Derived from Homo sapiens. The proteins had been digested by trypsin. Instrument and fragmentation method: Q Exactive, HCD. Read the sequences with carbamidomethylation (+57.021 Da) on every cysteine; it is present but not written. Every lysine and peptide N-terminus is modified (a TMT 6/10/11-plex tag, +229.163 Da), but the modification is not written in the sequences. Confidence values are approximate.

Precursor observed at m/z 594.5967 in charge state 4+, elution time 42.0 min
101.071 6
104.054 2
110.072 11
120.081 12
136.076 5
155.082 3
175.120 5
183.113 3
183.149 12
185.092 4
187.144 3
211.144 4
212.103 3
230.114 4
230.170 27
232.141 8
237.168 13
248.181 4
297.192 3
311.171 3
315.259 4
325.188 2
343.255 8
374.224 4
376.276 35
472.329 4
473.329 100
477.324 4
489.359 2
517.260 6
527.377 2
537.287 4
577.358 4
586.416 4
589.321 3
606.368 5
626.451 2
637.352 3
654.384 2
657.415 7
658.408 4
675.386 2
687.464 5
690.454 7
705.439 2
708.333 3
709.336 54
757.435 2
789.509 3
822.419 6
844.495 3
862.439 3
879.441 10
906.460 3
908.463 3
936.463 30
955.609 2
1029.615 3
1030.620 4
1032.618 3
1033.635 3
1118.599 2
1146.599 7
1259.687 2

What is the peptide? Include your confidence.
GSYGDLGGPIITTQVTIPK [secure, 99%]

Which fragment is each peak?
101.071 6 Q immonium
104.054 2 ?
110.072 11 ?
120.081 12 ?
136.076 5 Y immonium
155.082 3 int GP
175.120 5 ?
183.113 3 ?
183.149 12 int PI-CO
185.092 4 ?
187.144 3 ?
211.144 4 int PI
212.103 3 int GGP
230.114 4 int TQ
230.170 27 tag ion
232.141 8 ?
237.168 13 y2++
248.181 4 ?
297.192 3 ?
311.171 3 ?
315.259 4 ?
325.188 2 int LGGP
343.255 8 ?
374.224 4 b2+
376.276 35 y1+
472.329 4 ?
473.329 100 y2+
477.324 4 ?
489.359 2 ?
517.260 6 ?
527.377 2 ?
537.287 4 b3+
577.358 4 ?
586.416 4 y3+
589.321 3 ?
606.368 5 ?
626.451 2 ?
637.352 3 ?
654.384 2 int PIITTQ
657.415 7 ?
658.408 4 ?
675.386 2 ?
687.464 5 y4+
690.454 7 ?
705.439 2 ?
708.333 3 ?
709.336 54 b5+
757.435 2 ?
789.509 3 ?
822.419 6 b6+
844.495 3 ?
862.439 3 ?
879.441 10 b7+
906.460 3 ?
908.463 3 a8+
936.463 30 b8+
955.609 2 ?
1029.615 3 ?
1030.620 4 ?
1032.618 3 ?
1033.635 3 ?
1118.599 2 a10+
1146.599 7 b10+
1259.687 2 b11+